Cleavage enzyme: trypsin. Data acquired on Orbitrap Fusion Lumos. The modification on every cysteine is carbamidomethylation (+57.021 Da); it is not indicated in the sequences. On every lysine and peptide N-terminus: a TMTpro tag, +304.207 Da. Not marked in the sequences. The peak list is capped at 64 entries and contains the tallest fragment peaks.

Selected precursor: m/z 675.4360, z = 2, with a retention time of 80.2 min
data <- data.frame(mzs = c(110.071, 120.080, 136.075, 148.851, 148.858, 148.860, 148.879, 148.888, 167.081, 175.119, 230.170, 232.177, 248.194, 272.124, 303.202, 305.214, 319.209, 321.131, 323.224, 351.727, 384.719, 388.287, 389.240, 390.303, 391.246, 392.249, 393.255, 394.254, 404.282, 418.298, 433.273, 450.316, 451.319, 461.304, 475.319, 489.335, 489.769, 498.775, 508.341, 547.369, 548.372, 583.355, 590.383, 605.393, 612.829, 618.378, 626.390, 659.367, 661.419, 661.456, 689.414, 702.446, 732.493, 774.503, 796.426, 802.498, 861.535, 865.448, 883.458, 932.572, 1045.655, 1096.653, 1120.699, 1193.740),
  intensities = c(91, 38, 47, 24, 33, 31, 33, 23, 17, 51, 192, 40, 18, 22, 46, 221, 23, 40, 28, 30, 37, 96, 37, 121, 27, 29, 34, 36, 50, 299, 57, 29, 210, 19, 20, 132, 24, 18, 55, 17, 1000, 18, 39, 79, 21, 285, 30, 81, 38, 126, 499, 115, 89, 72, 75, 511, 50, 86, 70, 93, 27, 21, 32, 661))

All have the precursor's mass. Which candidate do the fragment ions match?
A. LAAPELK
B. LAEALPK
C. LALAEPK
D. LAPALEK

B = LAEALPK. Series b and y, matched ions: 5 for A, 11 for B, 7 for C and 5 for D.

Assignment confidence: 99%
Peak annotations:
mz,ion
548.372,y2
802.498,b5
689.414,b4
418.298,b1
618.378,b3
305.214,tag ion
451.319,y1
489.335,b2
661.456,y3
390.303,a1
932.572,y6
732.493,y4
774.503,a5
861.535,y5
590.383,a3
661.419,a4
272.124,internal AEA